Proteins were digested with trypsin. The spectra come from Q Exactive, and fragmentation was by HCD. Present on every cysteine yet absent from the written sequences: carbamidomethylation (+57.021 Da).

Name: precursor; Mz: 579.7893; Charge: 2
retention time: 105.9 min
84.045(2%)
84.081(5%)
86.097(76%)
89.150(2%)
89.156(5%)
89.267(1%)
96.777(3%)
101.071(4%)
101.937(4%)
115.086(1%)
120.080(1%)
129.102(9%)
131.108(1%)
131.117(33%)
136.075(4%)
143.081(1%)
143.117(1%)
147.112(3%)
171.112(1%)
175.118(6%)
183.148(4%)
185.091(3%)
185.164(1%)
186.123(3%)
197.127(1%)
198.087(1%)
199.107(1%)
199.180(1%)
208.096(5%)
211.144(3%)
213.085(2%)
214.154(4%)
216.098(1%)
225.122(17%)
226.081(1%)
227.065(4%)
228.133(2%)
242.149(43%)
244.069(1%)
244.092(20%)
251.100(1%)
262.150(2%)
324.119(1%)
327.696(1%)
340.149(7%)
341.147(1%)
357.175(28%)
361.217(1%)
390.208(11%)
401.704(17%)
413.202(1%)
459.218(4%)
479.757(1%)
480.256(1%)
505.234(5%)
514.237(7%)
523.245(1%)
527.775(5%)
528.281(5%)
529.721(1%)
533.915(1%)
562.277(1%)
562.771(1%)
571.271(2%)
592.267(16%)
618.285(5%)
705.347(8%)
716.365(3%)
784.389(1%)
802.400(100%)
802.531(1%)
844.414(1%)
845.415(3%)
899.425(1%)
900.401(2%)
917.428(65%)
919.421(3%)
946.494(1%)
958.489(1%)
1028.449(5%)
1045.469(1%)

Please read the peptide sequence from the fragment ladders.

The precursor, m/z 579.7893 with charge state 2+, has neutral mass 1157.564 Da.

Starting from water plus a proton (19.018), the y series reads from the C-terminus:
y1 175.118: +156.100 = R
y2 262.150: +87.032 = S
y3 390.208: +128.058 = Q
y4 505.234: +115.026 = D
y5 592.267: +87.033 = S
y6 705.347: +113.080 = L/I
y7 802.400: +97.053 = P
y8 917.428: +115.028 = D
Between the last y ion and the whole peptide (MH+): 241.14 = a gap that fits L/I + Q (order open)

b series read N-terminus first; origin at a proton (1.007):
b2 242.149: +241.142 = a gap that fits L/I + Q (order open)
b3 357.175: +115.026 = D

What the steps support is [241.142]DPLSDQSR; they leave the rest open. I and L are not distinguished.

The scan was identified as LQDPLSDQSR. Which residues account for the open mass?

241.142 = LQ (calculated 241.143)
Its calculated mass is 1157.568 Da, and the precursor gives 1157.564.

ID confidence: very strong, 99%
Peak labels:
175.12 y1
262.15 y2
390.21 y3
505.23 y4
592.27 y5
705.35 y6
802.40 y7
401.70 y7²⁺
917.43 y8
459.22 y8²⁺
523.25 y9²⁺
242.15 b2
357.18 b3
784.39 y7-H2O
899.43 y8-H2O
900.40 y8-NH3
514.24 y9-H2O²⁺
225.12 b2-NH3
340.15 b3-NH3
214.15 a2
571.27 p-NH3²⁺
183.15 internal PL-CO
185.09 internal DP-CO
198.09 internal QS-H2O
211.14 internal PL
213.09 internal DP
216.10 internal QS
244.09 internal QD
413.20 internal DPLS
84.05 Imm-Q-NH3
86.10 Imm-L/I
101.07 Imm-Q